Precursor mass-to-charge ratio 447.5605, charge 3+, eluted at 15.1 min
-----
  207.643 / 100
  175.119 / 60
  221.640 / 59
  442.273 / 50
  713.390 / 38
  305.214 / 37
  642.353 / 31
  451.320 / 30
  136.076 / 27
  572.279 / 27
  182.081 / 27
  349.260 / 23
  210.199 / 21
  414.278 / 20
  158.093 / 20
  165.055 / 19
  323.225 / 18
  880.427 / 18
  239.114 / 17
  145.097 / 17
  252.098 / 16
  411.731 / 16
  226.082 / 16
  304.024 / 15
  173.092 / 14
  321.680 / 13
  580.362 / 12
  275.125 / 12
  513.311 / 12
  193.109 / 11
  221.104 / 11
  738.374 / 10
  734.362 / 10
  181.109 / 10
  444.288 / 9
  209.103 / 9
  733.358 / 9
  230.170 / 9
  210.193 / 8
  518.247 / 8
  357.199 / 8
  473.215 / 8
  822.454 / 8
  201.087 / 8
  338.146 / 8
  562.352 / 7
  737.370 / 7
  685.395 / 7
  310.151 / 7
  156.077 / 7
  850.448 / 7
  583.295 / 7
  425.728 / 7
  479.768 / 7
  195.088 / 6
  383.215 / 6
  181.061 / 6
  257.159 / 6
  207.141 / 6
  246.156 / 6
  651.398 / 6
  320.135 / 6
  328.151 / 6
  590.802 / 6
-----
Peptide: (+304.21)-HAEAHHTAY
Est. probability: 0.95
PTMs: a TMTpro tag on the N-terminus; Chemical formula: C53[13C]7H86N16[15N]2O17; Monoisotopic mass: 1339.6594 Da; Mass error: +0.2 ppm; Explained intensity: 37%; Cleavages seen: 6 of 8; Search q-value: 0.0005; Neutral mass: 1339.660 Da
Explained peaks: 182.081 [y1 +Y], 442.273 [b1 +(+304.21)-H], 221.640 [b1(2+)], 513.311 [b2 +A], 257.159 [b2(2+)], 642.353 [b3 +E], 321.680 [b3(2+)], 713.390 [b4 +A], 357.199 [b4(2+)], 850.448 [b5 +H], 425.728 [b5(2+)], 473.215 [y4-H2O], 414.278 [a1], 685.395 [a4], 822.454 [a5], 310.151 [int(HTA)], 320.135 [int(EAH-H2O)], 338.146 [int(EAH)], 136.076 [immonium Y], 305.214 [intact tag]

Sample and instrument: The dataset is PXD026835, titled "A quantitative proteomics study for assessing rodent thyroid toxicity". Source species: Rattus norvegicus. Proteolysis: trypsin. Data were collected with HCD fragmentation on Q Exactive HF.